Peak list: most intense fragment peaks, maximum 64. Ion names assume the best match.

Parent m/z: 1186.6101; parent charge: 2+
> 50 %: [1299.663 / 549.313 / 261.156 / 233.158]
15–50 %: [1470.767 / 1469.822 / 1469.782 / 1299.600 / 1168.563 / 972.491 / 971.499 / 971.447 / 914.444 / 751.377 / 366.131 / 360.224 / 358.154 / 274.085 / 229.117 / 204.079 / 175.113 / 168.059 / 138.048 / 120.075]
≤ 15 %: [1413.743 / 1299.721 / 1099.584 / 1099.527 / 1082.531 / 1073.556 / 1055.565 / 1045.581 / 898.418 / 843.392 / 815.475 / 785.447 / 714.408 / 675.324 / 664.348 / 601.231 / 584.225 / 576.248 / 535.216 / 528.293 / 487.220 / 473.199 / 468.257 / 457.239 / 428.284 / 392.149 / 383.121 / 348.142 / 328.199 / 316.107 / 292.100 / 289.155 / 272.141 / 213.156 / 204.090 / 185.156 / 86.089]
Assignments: 549.313 is y4, 664.348 is y5 +D, 751.377 is y6 +S, 914.444 is y7 +Y, 971.447 is y8 +G, 1099.527 is y9 +Q, 261.156 is b2 +FL, 360.224 is b3 +V, 1073.556 is b10, 272.141 is y2-NH3, 366.131 is int(YSD)
Candidate sequences:
#1 FLVLDEADGLLSQGYSDFINR, 90%
Modified residues: none
Calculated monoisotopic mass: 2371.1696 Da
Precursor error: +15.2 ppm
Taxon: Homo sapiens
Observed mass: 2371.206 Da
Order taken from the database: F1-L2, L4-L10, L11-S12, F18-R21

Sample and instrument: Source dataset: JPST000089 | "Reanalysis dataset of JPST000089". The sample was obtained from Homo sapiens. Recorded for this sample: strain: TIG-120; material: dermal fibroblast cells. Enzymatic digestion was performed using trypsin. Acquisition was done on TripleTOF 5600.